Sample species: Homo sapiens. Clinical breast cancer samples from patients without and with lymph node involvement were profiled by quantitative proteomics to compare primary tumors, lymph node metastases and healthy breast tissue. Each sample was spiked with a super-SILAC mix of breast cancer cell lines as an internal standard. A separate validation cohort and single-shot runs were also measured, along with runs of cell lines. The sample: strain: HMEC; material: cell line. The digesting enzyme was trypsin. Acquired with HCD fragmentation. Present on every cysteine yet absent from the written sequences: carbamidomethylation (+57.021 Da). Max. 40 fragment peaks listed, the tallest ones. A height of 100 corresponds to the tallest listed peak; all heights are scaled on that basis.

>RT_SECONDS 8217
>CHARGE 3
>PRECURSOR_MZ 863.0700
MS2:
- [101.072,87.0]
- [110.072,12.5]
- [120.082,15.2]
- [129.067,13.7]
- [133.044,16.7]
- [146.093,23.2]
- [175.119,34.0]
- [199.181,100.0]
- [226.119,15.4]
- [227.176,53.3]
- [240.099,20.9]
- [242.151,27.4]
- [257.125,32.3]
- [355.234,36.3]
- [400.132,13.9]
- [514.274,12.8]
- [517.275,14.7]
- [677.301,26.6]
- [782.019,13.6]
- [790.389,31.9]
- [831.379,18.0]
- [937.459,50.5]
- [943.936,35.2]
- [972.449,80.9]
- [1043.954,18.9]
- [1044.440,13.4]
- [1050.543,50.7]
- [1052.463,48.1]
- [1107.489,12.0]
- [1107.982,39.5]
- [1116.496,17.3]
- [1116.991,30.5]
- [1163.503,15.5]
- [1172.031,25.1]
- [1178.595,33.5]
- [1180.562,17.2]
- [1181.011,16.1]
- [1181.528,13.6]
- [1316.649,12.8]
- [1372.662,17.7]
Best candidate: LLQQ[+0.9840]CGPQCEGHQLFLCNVER (medium, 80%); alternatively LLQQCGPQCEGHQLFLCNVER isolated at M+1 (very low, 10%); alternatively LLQ[+0.9840]QCGPQCEGHQLFLCNVER (very low, 10%)
From protein: GPI-N-acetylgalactosamine transferase PGAP4 (PGAP4, Q9BRR3); Protein positions: 128-148; Observed mass: 2586.188 Da
Labelled peaks, assuming the first: 175.119 (y1); 517.275 (y4); 677.301 (y5); 790.389 (y6); 937.459 (y7); 1050.543 (y8); 1178.595 (y9); 831.379 (y13^2); 943.936 (y15^2); 972.449 (y16^2); 1052.463 (y17^2); 1116.991 (y18^2); 1181.011 (y19^2); 227.176 (b2); 355.234 (b3); 1043.954 (y17-NH3^2); 1107.982 (y18-H2O^2); 199.181 (a2); 226.119 (internal-PQ); 242.151 (internal-LQ); 101.072 (imm(Q)); 110.072 (imm(H)); 120.082 (imm(F)); 133.044 (imm(C(cam)))